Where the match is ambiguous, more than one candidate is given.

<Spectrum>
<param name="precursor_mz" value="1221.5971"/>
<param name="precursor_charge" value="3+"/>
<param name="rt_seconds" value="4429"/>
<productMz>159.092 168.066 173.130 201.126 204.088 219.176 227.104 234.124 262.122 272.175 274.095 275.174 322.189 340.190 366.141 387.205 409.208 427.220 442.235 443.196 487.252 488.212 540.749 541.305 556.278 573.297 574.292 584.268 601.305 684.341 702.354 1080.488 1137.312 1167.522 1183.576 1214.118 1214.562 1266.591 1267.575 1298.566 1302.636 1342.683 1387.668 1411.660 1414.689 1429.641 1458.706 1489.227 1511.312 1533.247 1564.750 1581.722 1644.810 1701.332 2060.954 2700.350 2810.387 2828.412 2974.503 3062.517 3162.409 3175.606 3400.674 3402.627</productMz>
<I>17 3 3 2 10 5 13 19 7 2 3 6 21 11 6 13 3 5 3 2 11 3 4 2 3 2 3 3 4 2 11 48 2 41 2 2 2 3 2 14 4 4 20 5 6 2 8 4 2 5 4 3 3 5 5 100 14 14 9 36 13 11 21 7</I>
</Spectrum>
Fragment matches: 275.174 (y2), 487.252 (y4), 1387.668 (y12), 1458.706 (y13), 1644.810 (y15), 2060.954 (y18), 2700.350 (y25), 2828.412 (y26), 1414.689 (y26^2), 3062.517 (y28), 3175.606 (y29), 1701.332 (y31^2), 262.122 (b2), 488.212 (b4), 601.305 (b5), 584.268 (y5-18), 2810.387 (y26-18), 234.124 (a2), 173.130 (internal-IS-28), 201.126 (internal-IS), 227.104 (internal-PE), 340.190 (internal-PEI), 387.205 (internal-VTW), 427.220 (internal-PEIS), 442.235 (internal-PSSAV), 541.305 (internal-PSSAVV), 574.292 (internal-PEISF), 702.354 (internal-PEISFQ), 159.092 (imm. W)
What it could be: {"(cam)-GFPEISFQPSSAVVVTWESVAPYQGPSRDPDQK": 0.25}
Measured neutral mass: 3661.769 Da

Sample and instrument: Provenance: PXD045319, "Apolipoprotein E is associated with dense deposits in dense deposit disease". The sample comes from Homo sapiens. Recorded for this sample: material: laser-microdissected glomeruli (FFPE kidney biopsy); clinical group: dense deposit disease. Protease for the digest: trypsin.